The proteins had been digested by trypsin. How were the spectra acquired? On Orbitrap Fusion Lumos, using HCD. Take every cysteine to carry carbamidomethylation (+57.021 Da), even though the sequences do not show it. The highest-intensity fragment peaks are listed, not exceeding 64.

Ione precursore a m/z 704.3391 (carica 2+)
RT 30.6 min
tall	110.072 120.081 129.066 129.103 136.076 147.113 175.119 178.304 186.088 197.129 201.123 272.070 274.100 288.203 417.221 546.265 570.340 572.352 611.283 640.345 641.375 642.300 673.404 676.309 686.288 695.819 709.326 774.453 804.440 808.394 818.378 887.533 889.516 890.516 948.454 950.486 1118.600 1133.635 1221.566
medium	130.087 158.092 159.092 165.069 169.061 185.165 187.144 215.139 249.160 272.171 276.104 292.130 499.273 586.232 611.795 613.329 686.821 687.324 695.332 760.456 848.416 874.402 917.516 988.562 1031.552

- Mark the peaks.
  175.119 -> y1 +R | 570.340 -> y5 | 641.375 -> y6 +A | 804.440 -> y7 +Y | 917.516 -> y8 +I | 1118.600 -> y10 +SN | 158.092 -> y1-NH3 | 272.070 -> b2-H2O | 586.232 -> b5-H2O | 695.332 -> precursor-H2O++ | 695.819 -> precursor-NH3++ | 136.076 -> imm. Y

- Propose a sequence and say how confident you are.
  - ECSNIYAPLANR | confident

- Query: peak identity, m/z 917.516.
  m/z 917.516 represents y8, namely the last 8 residues (IYAPLANR), charge 1+.

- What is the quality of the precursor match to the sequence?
  The theoretical m/z is 704.3379, which gives an error of +1.7 ppm.

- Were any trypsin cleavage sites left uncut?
  It has none.